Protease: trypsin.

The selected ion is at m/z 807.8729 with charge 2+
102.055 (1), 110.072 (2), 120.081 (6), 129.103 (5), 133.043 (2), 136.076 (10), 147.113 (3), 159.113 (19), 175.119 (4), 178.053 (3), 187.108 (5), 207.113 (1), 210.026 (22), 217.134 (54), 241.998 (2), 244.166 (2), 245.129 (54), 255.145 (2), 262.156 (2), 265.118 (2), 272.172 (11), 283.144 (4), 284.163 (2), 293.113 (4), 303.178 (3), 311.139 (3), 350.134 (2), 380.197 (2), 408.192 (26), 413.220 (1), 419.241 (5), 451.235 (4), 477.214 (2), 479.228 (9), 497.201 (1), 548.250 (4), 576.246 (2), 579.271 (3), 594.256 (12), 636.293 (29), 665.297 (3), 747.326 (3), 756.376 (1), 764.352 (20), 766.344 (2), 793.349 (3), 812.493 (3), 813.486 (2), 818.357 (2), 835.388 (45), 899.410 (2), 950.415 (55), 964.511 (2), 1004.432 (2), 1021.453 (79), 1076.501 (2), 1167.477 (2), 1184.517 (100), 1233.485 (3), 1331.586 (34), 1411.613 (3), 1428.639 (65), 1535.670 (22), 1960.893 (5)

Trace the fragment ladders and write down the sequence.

The precursor at m/z 807.8729, charge 2+, has a neutral mass of 1613.731 Da.

Series: y; read from: C-terminus; start: water plus a proton (19.018):
y1 175.119: +156.101 = R
y2 272.172: +97.053 = P
y3 419.241: +147.069 = F
y4 579.271: +160.030 = C(+57.02)
y5 636.293: +57.022 = G
y6 764.352: +128.059 = Q
y7 835.388: +71.036 = A
y8 950.415: +115.027 = D
y9 1021.453: +71.038 = A
y10 1184.517: +163.064 = Y
y11 1331.586: +147.069 = F
y12 1428.639: +97.053 = P
End of the y ladder to MH+: 186.10 = a gap that could be S + V

b-ion ladder, read starting at the N-terminus, from a single proton (1.007):
b2 187.108: +186.101 = a gap that could be S + V
b3 284.163: +97.055 = P

Together the steps give [186.101]PFYADAQGC(+57.02)FPR, with each open stretch written as its mass.

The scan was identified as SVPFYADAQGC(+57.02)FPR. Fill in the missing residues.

SV accounts for the 186.101 gap (calc. 186.100).
Its calculated mass is 1613.730 Da, and the precursor gives 1613.731.

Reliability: firm
What each peak is: 175.12 y1 +R, 272.17 y2 +P, 419.24 y3 +F, 579.27 y4 +C(+57.02), 636.29 y5 +G, 764.35 y6 +Q, 835.39 y7 +A, 950.42 y8 +D, 1021.45 y9 +A, 1184.52 y10 +Y, 1331.59 y11 +F, 1428.64 y12 +P, 187.11 b2 +SV, 284.16 b3 +P, 255.15 y2-17, 747.33 y6-17, 818.36 y7-17, 1004.43 y9-17, 1411.61 y12-17, 413.22 b4-18, 159.11 a2, 217.13 int. PF-28, 245.13 int. PF, 283.14 int. FY-28, 311.14 int. FY, 350.13 int. YAD, 408.19 int. PFY, 479.23 int. PFYA, 497.20 int. FYAD, 594.26 int. PFYAD, 665.30 int. PFYADA, 120.08 imm F, 133.04 imm C(cam), 136.08 imm Y